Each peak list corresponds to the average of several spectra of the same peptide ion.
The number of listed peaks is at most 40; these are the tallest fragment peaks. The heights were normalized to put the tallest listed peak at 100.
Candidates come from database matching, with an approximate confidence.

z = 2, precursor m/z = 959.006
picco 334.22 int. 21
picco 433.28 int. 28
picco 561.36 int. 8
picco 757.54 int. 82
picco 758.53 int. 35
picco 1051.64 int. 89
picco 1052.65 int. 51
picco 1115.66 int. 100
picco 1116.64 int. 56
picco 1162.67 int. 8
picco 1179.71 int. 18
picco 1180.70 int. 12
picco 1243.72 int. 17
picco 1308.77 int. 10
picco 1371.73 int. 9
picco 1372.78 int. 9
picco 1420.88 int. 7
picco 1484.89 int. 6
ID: LGYVLQQPGGM[Oxidation]PPPPPPR (prob. 90%)
Modified residues: oxidation on M11 | Formula: C88H137N23O23S | Theoretical neutral mass: 1915.9978 Da | Bonds covered: 6 of 17 | Stretches of unproven order: L1-Y3, P8-M11, P12-R18
Peak annotations:
* 757.54 = y7
* 1115.66 = y11
* 1243.72 = y12
* 1371.73 = y13
* 1484.89 = y14
* 334.22 = b3
* 433.28 = b4
* 758.53 = y7 iso1
* 1116.64 = y11 iso1
* 1372.78 = y13 iso1

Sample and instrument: Organism: Zea mays. These are HCD spectra. Fragment masses are of low resolution, good to about 0.5 m/z.